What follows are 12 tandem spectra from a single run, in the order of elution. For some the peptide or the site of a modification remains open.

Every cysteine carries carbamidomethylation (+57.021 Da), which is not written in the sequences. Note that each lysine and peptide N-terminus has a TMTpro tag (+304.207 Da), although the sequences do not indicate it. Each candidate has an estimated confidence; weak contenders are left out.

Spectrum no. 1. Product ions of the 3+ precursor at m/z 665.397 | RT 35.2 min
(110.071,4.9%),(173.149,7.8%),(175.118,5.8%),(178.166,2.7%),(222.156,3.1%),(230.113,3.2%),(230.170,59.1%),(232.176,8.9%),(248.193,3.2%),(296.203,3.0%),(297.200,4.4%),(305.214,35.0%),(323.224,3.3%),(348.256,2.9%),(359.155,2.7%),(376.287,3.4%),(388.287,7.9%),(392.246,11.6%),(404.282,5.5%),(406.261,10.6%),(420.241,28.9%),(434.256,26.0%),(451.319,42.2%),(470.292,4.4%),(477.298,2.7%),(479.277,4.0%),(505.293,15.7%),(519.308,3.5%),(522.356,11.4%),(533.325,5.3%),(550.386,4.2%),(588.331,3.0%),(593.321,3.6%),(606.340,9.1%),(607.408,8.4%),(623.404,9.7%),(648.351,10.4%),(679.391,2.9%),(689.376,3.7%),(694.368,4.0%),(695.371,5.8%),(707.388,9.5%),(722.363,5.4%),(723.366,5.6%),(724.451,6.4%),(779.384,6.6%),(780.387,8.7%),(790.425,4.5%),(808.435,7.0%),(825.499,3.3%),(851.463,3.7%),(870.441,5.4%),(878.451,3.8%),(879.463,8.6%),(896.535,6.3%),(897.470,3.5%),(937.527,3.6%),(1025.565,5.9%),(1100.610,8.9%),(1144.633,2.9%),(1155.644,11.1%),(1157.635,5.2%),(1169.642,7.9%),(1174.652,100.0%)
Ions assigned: nothing assigned
Proposed sequence: no peptide assigned

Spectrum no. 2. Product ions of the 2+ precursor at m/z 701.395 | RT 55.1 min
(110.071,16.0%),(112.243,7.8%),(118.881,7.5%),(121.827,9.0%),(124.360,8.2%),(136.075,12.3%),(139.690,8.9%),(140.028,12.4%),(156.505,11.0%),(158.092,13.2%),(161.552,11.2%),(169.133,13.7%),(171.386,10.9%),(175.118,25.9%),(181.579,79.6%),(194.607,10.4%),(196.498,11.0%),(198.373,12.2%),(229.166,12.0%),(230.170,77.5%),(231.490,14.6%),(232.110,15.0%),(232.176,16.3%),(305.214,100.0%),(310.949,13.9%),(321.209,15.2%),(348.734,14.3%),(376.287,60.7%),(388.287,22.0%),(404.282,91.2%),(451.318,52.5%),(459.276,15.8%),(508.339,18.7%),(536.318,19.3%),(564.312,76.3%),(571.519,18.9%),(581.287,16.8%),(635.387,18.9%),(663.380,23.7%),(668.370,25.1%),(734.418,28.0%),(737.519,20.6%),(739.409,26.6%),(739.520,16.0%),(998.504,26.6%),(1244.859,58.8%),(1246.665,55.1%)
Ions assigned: nothing assigned
Proposed sequence: no peptide assigned

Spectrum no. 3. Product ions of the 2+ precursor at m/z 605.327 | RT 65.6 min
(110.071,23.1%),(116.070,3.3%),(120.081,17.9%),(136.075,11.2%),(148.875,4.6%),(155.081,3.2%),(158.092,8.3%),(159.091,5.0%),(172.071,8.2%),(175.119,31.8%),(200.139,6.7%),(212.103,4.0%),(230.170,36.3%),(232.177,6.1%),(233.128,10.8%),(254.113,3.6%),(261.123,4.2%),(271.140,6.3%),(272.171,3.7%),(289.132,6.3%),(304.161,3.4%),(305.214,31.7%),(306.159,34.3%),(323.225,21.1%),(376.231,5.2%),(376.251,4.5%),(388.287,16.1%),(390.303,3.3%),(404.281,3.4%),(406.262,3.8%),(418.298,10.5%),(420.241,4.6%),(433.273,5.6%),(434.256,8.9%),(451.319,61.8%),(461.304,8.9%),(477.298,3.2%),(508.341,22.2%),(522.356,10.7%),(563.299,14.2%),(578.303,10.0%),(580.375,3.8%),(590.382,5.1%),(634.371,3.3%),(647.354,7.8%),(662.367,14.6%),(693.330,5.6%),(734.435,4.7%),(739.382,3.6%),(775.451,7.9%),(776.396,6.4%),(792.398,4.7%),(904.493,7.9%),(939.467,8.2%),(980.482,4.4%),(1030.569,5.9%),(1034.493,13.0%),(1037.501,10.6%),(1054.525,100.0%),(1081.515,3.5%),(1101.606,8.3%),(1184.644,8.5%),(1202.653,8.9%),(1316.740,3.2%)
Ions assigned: y1-17 (158.092), y1 (175.119), y2-17 (289.132), whole tag (305.214), y2 (306.159), a1 (406.262), b1 (434.256), b2 (563.299), a3 (634.371), y5 (647.354), b3 (662.367), b4 (775.451), y6 (776.396), b5 (904.493)
Proposed sequence: EEVLEMR
Reliability: near certain
PTMs: only the fixed ones
From protein: Transforming acidic coiled-coil-containing protein 1 (Tacc1, Q6Y685)
Position in protein: 602-608

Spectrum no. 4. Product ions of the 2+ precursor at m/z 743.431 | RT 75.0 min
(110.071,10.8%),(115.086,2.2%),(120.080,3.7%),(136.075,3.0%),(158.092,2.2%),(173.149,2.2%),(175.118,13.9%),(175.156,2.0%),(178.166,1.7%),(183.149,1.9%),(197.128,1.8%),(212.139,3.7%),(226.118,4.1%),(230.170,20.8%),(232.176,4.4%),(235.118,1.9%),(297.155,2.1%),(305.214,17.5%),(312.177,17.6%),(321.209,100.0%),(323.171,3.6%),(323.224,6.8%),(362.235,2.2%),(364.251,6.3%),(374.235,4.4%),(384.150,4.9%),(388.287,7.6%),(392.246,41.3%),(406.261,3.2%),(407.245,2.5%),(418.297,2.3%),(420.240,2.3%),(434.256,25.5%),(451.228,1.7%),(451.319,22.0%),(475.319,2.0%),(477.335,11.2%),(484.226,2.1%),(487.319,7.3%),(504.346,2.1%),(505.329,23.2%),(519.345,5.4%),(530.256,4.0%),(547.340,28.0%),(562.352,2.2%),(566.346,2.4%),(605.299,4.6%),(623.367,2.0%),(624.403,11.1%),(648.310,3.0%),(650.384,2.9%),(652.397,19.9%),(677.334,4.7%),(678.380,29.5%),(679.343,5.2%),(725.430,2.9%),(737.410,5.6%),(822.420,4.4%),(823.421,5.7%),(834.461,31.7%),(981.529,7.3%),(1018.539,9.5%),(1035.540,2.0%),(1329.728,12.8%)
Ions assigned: imm. F (120.080), whole tag (305.214), a1 (364.251), int PGGGD (384.150), b1 (392.246), y1 (451.319), a2 (477.335), b2-18 (487.319), b2 (505.329), y2 (566.346), y3 (623.367), a3 (624.403), b3 (652.397), y5 (737.410), y6 (834.461), y7 (981.529), b8 (1035.540)
Proposed sequence: SIFPGGGDK
Reliability: near certain
PTMs: only the fixed ones
From protein: Serine/threonine-protein kinase PAK 3 (Pak3, Q61036)
Position in protein: 50-58
Probably co-isolated: ELMPPQAGMEKEPVPLQHGDR, charge 4, m/z 742.65; its peaks: y1 (175.118), y4 (484.226), b2 (547.340), b3 (678.380), y7 (822.420), y9 (1018.539)

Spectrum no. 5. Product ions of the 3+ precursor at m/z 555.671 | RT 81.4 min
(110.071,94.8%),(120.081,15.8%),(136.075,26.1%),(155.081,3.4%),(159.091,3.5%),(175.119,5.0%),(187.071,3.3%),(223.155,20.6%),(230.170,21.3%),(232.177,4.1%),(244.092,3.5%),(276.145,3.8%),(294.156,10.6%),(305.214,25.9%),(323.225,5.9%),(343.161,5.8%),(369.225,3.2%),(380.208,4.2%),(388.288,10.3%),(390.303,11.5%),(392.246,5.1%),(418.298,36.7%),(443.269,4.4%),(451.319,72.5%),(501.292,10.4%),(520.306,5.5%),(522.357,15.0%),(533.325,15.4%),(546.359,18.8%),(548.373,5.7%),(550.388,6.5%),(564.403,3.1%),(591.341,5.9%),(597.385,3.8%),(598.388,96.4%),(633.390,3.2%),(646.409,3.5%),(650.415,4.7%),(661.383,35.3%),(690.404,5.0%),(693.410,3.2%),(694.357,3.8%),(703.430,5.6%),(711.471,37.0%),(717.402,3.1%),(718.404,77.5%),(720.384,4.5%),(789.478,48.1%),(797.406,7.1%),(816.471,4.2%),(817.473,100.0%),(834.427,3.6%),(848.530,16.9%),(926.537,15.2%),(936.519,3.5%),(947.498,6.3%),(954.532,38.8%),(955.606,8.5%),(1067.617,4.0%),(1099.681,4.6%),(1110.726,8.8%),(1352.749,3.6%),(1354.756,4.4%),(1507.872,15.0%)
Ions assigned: imm. H (110.071), imm. F (120.081), int QD (244.092), int GVH (294.156), whole tag (305.214), a1 (390.303), b1 (418.298), y1 (451.319), b2 (546.359), y2 (598.388), a3 (633.390), b3 (661.383), y3 (711.471), b4 (718.404), a5 (789.478), b5 (817.473), y4 (848.530), a6 (926.537), b6-18 (936.519), b6 (954.532), b7 (1067.617)
Proposed sequence: LQDGVHIFK
Reliability: near certain
PTMs: only the fixed ones
From protein: Probable U3 small nucleolar RNA-associated protein 11 (Utp11, Q9CZJ1)
Position in protein: 75-83

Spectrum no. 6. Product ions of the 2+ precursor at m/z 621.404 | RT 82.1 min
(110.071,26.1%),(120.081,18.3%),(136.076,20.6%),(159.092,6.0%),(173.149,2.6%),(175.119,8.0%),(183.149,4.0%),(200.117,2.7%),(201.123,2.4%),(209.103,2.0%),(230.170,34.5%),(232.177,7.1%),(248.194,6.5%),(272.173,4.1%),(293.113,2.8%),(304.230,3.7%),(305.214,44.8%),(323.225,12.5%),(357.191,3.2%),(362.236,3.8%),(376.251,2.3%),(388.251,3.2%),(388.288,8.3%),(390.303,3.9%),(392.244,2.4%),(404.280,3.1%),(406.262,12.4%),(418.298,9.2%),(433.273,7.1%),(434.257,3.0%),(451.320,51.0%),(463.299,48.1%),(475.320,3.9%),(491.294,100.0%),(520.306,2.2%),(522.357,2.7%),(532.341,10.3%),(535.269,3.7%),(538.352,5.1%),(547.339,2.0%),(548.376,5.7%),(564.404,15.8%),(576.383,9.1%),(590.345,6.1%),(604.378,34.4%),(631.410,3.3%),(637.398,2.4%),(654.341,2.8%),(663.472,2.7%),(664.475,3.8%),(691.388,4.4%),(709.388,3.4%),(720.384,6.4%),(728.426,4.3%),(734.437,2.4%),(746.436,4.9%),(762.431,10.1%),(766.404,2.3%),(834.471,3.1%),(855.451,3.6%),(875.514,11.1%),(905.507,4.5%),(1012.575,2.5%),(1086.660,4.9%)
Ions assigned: nothing assigned
Proposed sequence: unassigned

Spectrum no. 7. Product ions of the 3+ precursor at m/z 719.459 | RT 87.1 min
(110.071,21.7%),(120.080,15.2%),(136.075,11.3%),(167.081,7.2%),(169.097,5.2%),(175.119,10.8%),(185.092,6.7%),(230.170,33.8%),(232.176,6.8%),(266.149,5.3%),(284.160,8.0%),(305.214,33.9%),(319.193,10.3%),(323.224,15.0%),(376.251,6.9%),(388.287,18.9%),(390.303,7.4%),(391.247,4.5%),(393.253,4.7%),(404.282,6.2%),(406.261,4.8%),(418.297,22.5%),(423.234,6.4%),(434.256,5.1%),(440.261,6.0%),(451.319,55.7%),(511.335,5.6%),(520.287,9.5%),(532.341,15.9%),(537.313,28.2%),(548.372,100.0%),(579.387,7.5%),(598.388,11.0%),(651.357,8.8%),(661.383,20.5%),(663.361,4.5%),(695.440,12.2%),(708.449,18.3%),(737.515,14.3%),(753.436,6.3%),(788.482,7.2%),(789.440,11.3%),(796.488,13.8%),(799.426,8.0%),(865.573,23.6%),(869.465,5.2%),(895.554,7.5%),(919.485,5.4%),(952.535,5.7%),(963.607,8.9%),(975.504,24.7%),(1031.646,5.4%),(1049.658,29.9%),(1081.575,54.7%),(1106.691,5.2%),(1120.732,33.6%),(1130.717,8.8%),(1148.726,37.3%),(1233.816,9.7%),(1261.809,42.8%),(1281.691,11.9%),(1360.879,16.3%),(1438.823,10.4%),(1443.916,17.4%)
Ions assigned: imm. F (120.080), int PSV-18 (266.149), int PSV (284.160), whole tag (305.214), y1 (451.319), y2 (548.372), y3 (695.440), b1 (737.515), y4 (796.488), b2 (865.573), y5 (895.554), b4-18 (1031.646), b4 (1049.658), a5 (1120.732), b5-18 (1130.717), b5 (1148.726), a6 (1233.816), b6 (1261.809), b7 (1360.879), b8-18 (1443.916)
Proposed sequence: KQPSVLVTFPK
Reliability: near certain
PTMs: only the fixed ones
From protein: Ankyrin repeat domain-containing protein 17 (Ankrd17, Q99NH0)
Position in protein: 1647-1657

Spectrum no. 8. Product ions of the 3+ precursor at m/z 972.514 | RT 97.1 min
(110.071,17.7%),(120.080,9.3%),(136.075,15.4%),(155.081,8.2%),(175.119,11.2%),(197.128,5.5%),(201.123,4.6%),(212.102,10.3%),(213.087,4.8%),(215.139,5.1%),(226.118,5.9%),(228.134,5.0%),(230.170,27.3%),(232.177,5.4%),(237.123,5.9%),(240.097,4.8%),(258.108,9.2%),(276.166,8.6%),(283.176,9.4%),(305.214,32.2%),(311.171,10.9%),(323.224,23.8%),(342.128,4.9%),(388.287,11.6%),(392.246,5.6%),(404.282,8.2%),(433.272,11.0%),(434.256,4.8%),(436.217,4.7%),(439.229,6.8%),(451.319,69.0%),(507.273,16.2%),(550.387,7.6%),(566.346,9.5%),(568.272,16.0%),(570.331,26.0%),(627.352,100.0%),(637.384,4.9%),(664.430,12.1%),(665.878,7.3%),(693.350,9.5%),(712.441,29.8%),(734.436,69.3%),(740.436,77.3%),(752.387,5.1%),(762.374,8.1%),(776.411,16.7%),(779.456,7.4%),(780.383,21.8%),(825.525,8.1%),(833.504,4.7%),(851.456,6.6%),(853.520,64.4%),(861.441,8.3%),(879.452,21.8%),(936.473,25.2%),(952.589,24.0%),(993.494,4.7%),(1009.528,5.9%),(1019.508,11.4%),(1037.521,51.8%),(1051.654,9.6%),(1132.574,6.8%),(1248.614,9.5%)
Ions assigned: imm. Y (136.075), int PGG (212.102), whole tag (305.214), int PGGV (311.171), b1 (392.246), int PGGVQ (439.229), y1 (451.319), b2 (507.273), y2 (566.346), int PGGVQE (568.272), y3 (637.384), b3 (693.350), y4 (734.436), a4 (752.387), b4-18 (762.374), y11-17(2+) (776.411), b4 (780.383), y5 (833.504), a5 (851.456), b5-18 (861.441), b5 (879.452), b6 (936.473), a7 (1009.528), b7-18 (1019.508), b7 (1037.521), b10 (1248.614)
Proposed sequence: SDWSVGTPGGVQEITYTVPADK
Reliability: near certain
PTMs: only the fixed ones
From protein: Far upstream element (FUSE) binding protein 3 (Fubp3, Q3TIX6)
Position in protein: 344-365

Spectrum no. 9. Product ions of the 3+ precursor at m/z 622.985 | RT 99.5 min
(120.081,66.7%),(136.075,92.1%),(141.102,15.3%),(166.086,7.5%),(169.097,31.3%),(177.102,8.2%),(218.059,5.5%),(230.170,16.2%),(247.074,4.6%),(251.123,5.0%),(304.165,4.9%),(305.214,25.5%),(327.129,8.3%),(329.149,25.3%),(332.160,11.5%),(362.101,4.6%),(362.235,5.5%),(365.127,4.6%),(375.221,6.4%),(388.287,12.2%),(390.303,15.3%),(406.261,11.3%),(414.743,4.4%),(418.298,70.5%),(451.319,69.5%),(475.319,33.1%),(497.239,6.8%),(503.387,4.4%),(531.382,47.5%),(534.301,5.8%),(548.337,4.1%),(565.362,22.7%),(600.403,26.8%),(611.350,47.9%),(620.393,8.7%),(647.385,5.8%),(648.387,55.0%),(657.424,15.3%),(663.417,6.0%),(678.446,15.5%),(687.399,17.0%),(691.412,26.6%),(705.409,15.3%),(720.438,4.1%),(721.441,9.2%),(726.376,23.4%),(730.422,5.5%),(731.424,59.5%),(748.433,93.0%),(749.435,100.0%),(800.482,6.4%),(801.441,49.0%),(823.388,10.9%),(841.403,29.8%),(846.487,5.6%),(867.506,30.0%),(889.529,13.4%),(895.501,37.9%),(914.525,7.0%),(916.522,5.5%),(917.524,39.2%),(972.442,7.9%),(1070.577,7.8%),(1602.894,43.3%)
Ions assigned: imm. F (120.081), whole tag (305.214), int MDD (362.101), int CGF (365.127), a1 (390.303), b1 (418.298), y1 (451.319), a2 (503.387), b2 (531.382), y2 (611.350), a3 (663.417), b3 (691.412), a4 (720.438), y3 (726.376), b4-18 (730.422), b4 (748.433), y4-18 (823.388), y4 (841.403), a5 (867.506), b5 (895.501), y5 (972.442)
Proposed sequence: LICGFMDDCK
Reliability: near certain
PTMs: only the fixed ones
From protein: Golgi apparatus protein 1 (Glg1, Q61543)
Position in protein: 229-238
Probably co-isolated: TELTPAYF, charge 2, m/z 623.34; its peaks: y1 (166.086), y2 (329.149), y4 (497.239), b3 (648.387), b4 (749.435), b5 (846.487), b6 (917.524)

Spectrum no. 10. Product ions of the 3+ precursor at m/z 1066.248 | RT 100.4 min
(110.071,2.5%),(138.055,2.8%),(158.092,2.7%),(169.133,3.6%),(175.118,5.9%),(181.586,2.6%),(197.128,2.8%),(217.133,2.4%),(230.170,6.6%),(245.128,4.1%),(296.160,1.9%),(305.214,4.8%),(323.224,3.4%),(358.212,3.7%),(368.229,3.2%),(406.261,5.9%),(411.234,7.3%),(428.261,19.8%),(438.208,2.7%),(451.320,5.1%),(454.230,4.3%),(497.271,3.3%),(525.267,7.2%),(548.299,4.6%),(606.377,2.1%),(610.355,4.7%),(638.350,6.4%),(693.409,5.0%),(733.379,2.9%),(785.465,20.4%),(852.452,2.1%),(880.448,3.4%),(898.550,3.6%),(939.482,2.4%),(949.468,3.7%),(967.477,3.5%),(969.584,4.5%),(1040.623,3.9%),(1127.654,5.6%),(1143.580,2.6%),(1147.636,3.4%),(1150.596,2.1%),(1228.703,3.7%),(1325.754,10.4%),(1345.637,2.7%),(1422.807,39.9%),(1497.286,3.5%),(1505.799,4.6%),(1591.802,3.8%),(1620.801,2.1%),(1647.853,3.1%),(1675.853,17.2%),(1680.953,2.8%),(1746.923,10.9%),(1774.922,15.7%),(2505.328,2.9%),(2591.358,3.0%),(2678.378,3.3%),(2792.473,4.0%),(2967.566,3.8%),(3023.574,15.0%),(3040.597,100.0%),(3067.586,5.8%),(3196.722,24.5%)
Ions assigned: y1-17 (158.092), y1 (175.118), int PPT (296.160), whole tag (305.214), int LPF (358.212), b1 (406.261), y4-17 (411.234), y4 (428.261), int PPTSA (454.230), int PPTSAA (525.267), b3 (606.377), b4 (693.409), y7 (785.465), y8 (898.550), y9 (969.584), y10 (1040.623), y11 (1127.654), b8 (1147.636), y12 (1228.703), y13 (1325.754), y14 (1422.807), a14 (1647.853), b14 (1675.853), a15 (1746.923), b15 (1774.922), y26 (2591.358), y27 (2678.378), precursor (3196.722)
Proposed sequence: TLSSPSNRPSGEASVPPTSAALPFLPVGR
Reliability: near certain
PTMs: only the fixed ones
From protein: Ataxin-2-like protein (Atxn2l, Q7TQH0)
Position in protein: 419-447

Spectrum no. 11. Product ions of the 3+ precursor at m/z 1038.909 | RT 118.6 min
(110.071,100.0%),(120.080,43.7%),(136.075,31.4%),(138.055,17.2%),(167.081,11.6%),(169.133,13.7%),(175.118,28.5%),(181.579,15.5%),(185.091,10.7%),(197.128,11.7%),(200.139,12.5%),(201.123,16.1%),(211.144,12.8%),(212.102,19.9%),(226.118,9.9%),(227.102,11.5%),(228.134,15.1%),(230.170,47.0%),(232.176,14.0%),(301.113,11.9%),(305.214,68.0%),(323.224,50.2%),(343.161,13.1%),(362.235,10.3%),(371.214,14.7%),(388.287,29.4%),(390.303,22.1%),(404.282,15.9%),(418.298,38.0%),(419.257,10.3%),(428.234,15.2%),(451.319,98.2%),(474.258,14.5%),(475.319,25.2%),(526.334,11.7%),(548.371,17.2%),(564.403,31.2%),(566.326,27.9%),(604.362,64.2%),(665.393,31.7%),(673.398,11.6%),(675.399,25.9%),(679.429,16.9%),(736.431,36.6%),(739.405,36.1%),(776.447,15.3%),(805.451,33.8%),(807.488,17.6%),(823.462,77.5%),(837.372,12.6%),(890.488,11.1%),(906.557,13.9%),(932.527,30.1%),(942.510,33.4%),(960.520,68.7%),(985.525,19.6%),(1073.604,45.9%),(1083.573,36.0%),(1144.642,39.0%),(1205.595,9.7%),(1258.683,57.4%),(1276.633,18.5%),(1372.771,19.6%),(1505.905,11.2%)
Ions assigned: whole tag (305.214), b1 (362.235), y1 (451.319), b2 (475.319), b3 (604.362), b4 (675.399), b5 (776.447), y4 (807.488), b6 (890.488), b9 (1205.595), b10 (1276.633)
Proposed sequence: GLEATNGEEALPPPVSVLTQELNK
Reliability: very likely
PTMs: only the fixed ones
From protein: Ankyrin repeat and LEM domain-containing protein 2 (Ankle2, Q6P1H6)
Position in protein: 727-750

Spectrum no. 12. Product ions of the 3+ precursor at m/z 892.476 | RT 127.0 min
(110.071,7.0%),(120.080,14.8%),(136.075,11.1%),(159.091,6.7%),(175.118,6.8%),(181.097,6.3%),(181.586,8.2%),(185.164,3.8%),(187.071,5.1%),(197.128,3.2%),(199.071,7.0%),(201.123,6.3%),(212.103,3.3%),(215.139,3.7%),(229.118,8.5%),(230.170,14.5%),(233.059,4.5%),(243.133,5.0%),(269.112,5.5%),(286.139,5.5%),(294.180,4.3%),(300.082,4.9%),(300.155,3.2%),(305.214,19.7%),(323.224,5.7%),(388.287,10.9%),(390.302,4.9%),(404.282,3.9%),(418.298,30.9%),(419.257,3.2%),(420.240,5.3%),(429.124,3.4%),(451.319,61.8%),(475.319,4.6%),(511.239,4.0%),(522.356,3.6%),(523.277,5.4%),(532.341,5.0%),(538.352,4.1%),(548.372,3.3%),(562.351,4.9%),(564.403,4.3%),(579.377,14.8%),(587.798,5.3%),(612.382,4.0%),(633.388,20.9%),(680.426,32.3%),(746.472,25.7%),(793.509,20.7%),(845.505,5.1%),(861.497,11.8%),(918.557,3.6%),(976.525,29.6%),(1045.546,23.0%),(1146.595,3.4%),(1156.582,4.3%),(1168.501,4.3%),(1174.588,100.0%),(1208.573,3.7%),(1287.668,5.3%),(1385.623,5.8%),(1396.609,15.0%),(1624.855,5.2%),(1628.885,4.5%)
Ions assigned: nothing assigned
Proposed sequence: no peptide assigned

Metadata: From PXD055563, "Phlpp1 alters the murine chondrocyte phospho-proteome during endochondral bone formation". The sample was obtained from Mus musculus. Recorded for this sample: material: chondrocytes; extract: total protein (unenriched); fraction: 01. Digest: trypsin. Source instrument: Orbitrap Fusion Lumos.